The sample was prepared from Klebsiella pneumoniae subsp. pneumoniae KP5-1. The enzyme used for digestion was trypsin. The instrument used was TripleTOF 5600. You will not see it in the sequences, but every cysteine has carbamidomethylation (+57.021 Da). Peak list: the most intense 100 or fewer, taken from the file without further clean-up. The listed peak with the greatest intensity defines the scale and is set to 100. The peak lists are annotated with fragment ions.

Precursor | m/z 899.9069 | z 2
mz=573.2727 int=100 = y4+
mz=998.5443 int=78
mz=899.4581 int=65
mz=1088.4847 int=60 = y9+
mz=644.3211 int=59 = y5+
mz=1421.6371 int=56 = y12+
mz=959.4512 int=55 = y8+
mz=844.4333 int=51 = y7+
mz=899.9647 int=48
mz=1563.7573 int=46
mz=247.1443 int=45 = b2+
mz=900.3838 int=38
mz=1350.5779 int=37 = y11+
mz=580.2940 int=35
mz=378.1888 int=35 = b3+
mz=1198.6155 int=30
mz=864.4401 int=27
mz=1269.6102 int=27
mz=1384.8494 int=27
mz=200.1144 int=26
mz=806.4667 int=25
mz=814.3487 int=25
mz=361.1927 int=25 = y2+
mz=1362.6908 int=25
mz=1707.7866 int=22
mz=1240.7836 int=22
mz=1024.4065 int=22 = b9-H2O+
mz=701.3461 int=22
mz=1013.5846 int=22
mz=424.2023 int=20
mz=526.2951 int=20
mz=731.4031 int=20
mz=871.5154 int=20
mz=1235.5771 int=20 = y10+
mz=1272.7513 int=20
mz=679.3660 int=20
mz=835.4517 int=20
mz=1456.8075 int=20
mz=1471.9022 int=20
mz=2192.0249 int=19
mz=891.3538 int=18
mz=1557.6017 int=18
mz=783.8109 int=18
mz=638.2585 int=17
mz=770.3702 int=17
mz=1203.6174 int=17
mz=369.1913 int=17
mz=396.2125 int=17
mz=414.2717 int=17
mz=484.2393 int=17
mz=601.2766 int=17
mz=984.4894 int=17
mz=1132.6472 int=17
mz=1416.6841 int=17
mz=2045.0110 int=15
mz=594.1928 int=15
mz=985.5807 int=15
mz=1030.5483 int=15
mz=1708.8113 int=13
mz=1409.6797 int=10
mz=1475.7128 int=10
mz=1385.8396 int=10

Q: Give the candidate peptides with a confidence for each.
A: VFMADFEDSLAPDWR (confidence 99%)

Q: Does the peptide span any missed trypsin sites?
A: No.

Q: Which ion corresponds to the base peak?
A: m/z 573.2727 is labelled y4+, which refers to the last 4 residues (PDWR), charge 1+.

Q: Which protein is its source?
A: Malate synthase (aceB, A0A378FV47), residues 113 to 127 (other genes whose proteins hold it: 6).

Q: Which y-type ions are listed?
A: y2, y4, y5, y7, y8, y9, y10, y11 and y12.